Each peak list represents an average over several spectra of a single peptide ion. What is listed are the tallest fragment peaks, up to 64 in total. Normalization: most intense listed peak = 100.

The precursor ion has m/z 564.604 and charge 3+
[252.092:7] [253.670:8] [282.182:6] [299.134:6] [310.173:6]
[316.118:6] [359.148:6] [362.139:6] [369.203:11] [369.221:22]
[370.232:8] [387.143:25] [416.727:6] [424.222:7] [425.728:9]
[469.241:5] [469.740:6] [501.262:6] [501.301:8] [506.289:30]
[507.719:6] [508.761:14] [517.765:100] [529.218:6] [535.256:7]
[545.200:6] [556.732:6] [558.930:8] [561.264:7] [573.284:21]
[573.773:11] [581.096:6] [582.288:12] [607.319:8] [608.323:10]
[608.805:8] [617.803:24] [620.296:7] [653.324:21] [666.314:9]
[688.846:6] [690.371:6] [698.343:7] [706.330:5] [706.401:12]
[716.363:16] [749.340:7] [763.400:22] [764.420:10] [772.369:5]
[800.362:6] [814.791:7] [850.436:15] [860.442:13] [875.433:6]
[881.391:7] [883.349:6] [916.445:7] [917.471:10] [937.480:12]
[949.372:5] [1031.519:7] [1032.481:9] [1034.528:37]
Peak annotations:
- y3 +PPR, 369.221
- y4 +H, 506.289
- y5 +T, 607.319
- y6 +V, 706.401
- y7 +G, 763.400
- y8 +S, 850.436
- y8^2, 425.728
- y9 +S, 937.480
- y9^2, 469.241
- y10 +P, 1034.528
- y10^2, 517.765
- y11^2 +E, 582.288
- y12^2 +A, 617.803
- y13^2 +A, 653.324
- y14^2 +A, 688.846
- b3 +[Acetyl]-ASD, 316.118
- b4 +A, 387.143
- b6 +AA, 529.218
- y8-H2O^2, 416.727
- y10-H2O^2, 508.761
- y11-H2O^2, 573.284
- y11-NH3^2, 573.773
- y12-H2O^2, 608.805
- a4, 359.148
- parent-NH3^3, 558.930
- y9^2 iso1, 469.740
What it could be:
* [Acetyl]-ASDAAAEPSSGVTHPPR [near certain]
PTMs: acetylation on the N-terminus
Chemical formula: C70H110N22O27
Calculated monoisotopic mass: 1690.7911 Da
Matched intensity: 62%
Cleavages seen: 12 of 16
From protein: Inositol-tetrakisphosphate 1-kinase 1 (ITPK1, Q84Y01)
Protein positions: 2-18
Taxon: Zea mays
Residues the ladder does not order: A1-D3, P15-R17

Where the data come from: The specimen is from Zea mays. The fragmentation method was CID.